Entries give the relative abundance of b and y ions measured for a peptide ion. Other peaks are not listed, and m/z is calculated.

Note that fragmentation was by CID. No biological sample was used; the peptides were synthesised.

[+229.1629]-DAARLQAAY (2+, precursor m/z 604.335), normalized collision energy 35
182.08	5	y1+
253.12	6	y2+
322.19	19	b4++
345.20	40	b1+
378.73	6	b5++
416.23	11	b2+
442.76	30	b6++
452.21	3	y4+
478.28	49	b7++
487.27	24	b3+
513.80	100	b8++
643.37	8	b4+
721.40	5	y6+
756.46	5	b5+
792.44	11	y7+
863.47	60	y8+
884.52	6	b6+
955.55	5	b7+
1026.59	6	b8+

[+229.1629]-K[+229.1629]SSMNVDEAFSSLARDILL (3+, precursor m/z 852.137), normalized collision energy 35
381.25	3	b3++
446.77	5	b4++
503.79	23	b5++
553.33	15	b6++
587.43	2	b1+
610.84	100	b7++
629.40	8	y5+
674.46	3	b2+
675.36	55	b8++
700.44	12	y6+
710.88	68	b9++
761.49	22	b3+
784.41	32	b10++
813.52	8	y7+
827.93	15	b11++
871.45	3	b12++
892.53	2	b4+
900.55	15	y8+
927.99	3	b13++
963.51	8	b14++
987.58	29	y9+
1006.58	3	b5+
1041.56	5	b15++
1099.07	31	b16++
1105.64	2	b6+
1134.65	25	y10+
1155.61	62	b17++
1205.69	14	y11+
1212.15	15	b18++
1220.67	3	b7+
1334.73	12	y12+
1420.75	2	b9+
1449.76	8	y13+

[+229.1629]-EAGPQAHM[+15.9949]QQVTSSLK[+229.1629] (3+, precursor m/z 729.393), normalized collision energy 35
376.28	31	y1+
460.74	23	b7++
487.27	8	b3+
489.36	23	y2+
534.26	38	b8++
576.39	31	y3+
598.29	15	b9++
662.32	92	b10++
663.42	62	y4+
702.38	69	y10++
711.85	62	b11++
712.38	100	b5+
762.38	8	b12++
764.47	92	y5+
783.42	31	b6+
805.89	8	b13++
850.45	8	y13++
863.54	38	y6+
905.95	8	b15++
920.48	15	b7+
991.60	15	y7+
1119.66	15	y8+